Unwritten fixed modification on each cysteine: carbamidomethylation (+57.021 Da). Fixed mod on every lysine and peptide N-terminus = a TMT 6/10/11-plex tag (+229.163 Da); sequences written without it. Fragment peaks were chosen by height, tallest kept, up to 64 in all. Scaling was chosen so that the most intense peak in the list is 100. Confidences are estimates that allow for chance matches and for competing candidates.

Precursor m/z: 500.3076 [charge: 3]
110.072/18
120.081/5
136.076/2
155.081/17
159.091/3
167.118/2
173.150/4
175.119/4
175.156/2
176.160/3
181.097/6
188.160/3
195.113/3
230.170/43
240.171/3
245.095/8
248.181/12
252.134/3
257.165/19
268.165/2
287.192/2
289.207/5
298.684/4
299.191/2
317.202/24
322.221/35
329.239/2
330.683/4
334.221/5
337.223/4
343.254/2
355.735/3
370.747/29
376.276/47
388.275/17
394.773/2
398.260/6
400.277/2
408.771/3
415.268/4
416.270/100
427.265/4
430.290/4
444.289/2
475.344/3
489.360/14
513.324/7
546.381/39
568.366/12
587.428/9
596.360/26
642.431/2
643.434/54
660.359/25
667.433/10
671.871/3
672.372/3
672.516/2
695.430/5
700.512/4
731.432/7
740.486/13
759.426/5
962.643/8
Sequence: SVPM(ox)VPPGIK (0.99)
Modified residues: oxidation on M4
Elemental formula: C63[13C]8H121N13[15N]2O17S
Calculated monoisotopic mass: 1497.8995 Da
Intensity explained: 74%
Bonds covered: 9 of 9
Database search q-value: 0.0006
Species: Homo sapiens
Neutral mass: 1497.901 Da
Order not fixed by the main ion series: none
Assigned peaks: 416.270 is b2 | 643.434 is y4 | 376.276 is y1 | 230.170 is intact tag | 546.381 is y3 | 322.221 is y4 2+ | 370.747 is y5 2+ | 596.360 is b4-CH4SO | 660.359 is b4 | 317.202 is b1 | 388.275 is a2 | 155.081 is int(PG) | 489.360 is y2 | 740.486 is y5 | 245.095 is int(PM(ox)) | 731.432 is a5 | 513.324 is b3 | 398.260 is b2-H2O | 759.426 is b5 | 289.207 is a1 | 695.430 is b5-CH4SO | 195.113 is int(PP) | 252.134 is int(PPG) | 167.118 is int(PP-CO) | 268.165 is int(PGI)

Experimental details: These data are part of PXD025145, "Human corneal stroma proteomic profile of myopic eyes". Derived from Homo sapiens. Recorded for this sample: run type: fraction series; material: corneal stroma tissue (surgical lenticule); clinical group: myopia; tmt channels: low myopia (3 pools) and high myopia (3 pools); fraction: fraction 14. Protein digestion was performed with trypsin. Acquisition details: instrument Q Exactive, fragmentation HCD.